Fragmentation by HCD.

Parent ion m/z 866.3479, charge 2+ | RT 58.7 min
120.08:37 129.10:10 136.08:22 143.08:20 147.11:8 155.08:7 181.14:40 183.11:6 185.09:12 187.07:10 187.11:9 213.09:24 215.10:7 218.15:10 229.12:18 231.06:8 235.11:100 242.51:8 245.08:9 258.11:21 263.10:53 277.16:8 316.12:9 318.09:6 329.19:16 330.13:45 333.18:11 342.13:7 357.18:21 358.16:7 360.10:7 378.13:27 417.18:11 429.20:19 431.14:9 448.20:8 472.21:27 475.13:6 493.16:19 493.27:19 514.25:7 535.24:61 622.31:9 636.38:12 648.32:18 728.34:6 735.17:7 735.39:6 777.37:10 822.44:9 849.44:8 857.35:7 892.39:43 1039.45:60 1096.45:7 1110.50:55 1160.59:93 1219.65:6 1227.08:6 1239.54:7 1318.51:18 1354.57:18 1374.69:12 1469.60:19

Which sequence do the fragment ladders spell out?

Converting the precursor at m/z 866.3479 (2+) to neutral mass gives 1730.681 Da.

The y series is read from the C-terminus and starts from water plus a proton (19.018):
y1 147.11: +128.09 = K
y2 218.15: +71.04 = A
y3 333.18: +115.03 = D
y4 448.20: +115.02 = D
y5 535.24: +87.04 = S
y6 648.32: +113.08 = L/I
y7 777.37: +129.05 = E
y8 892.39: +115.02 = D
y9 1039.45: +147.06 = F
y10 1110.50: +71.05 = A
y11 1239.54: +129.04 = E
y12 1354.57: +115.03 = D
y13 1469.60: +115.03 = D
The last y ion falls 262.09 short of MH+, which corresponds to a gap that fits D + F, or M + M (order open)

The b ions, taken from the N-terminus, build up from a proton (1.007):
b2 263.10: +262.09 = a gap that fits D + F, or M + M (order open)
b3 378.13: +115.03 = D
b4 493.16: +115.03 = D

Combined: <gap 262.09>DDEAFDELSDDAK. These steps give only the mass of each gap. Each L may be isoleucine.

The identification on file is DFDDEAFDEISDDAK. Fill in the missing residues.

The gap of 262.09 is DF, calculated 262.095.
Calculated mass 1730.680 Da; observed 1730.681 Da.

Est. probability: 0.99
Peak assignments: 235.11 is a2 | 535.24 is y5 | 1039.45 is y9 | 1110.50 is y10 | 263.10 is b2 | 892.39 is y8 | 120.08 is F immonium | 378.13 is b3 | 493.16 is b4 | 1469.60 is y13 | 648.32 is y6 | 1354.57 is y12 | 333.18 is y3 | 777.37 is y7 | 187.07 is internal DA | 218.15 is y2 | 129.10 is y1-H2O | 431.14 is internal DDEA | 245.08 is internal DE | 316.12 is internal DEA | 231.06 is internal DD | 448.20 is y4 | 147.11 is y1 | 1239.54 is y11 | 358.16 is internal DEI | 360.10 is internal DDE | 318.09 is internal SDD